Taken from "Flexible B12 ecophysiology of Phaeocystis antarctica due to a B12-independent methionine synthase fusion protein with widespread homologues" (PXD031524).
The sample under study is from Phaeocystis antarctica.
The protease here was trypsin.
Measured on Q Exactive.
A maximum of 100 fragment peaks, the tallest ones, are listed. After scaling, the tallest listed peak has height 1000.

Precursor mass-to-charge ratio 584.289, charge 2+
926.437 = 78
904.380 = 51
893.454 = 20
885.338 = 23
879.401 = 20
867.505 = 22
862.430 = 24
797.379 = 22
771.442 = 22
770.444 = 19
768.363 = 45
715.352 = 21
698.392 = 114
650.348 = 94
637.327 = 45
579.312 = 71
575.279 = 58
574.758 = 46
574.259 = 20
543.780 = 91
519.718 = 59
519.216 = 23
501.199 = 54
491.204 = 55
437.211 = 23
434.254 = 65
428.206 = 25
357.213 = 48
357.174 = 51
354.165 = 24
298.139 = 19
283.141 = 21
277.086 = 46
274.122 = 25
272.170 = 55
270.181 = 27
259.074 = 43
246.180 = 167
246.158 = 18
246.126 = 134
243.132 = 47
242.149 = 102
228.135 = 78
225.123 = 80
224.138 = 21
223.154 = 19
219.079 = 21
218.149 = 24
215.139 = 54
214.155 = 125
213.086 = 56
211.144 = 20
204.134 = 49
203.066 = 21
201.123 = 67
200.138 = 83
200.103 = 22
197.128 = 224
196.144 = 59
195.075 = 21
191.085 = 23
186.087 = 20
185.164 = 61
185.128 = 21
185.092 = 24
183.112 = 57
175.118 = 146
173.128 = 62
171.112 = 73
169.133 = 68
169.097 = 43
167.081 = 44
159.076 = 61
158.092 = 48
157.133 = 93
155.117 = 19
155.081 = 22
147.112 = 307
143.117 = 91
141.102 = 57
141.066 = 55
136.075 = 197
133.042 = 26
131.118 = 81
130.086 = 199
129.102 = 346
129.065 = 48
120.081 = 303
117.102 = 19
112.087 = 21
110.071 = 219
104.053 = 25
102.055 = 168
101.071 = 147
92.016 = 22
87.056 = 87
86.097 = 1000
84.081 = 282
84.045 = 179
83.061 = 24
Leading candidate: QLEM[+15.9949]AGFEVK, probability 99%
PTMs: oxidation on M4
Chemical formula: C51H82N12O17S
Share of listed intensity explained: 50%
Bond coverage: 6 of 9
From protein: sphingolipid C(9)-methyltransferase (PANT1444_LOCUS6608, A0A7S0HJ48)
Location: 388-397
Observed mass: 1166.563 Da
Labelled peaks:
imm. L/I 86.097
y1-H2O 129.102
y1 147.112
imm. F 120.081
imm. K-NH3 84.081
y1-NH3 130.086
imm. E-H2O 84.045
imm. E 102.055
y2 246.180
a1 101.071
a2 214.155
b2 242.149
y6 650.348
b2-NH3 225.123
y5 579.312
precursor-H2O++ 575.279
b4-NH3 501.199
b8-H2O 904.380
y3-H2O 357.213
imm. M 104.053
y8-CH4SO 862.430
b3-NH3 354.165
y7 797.379
b2-H2O 224.138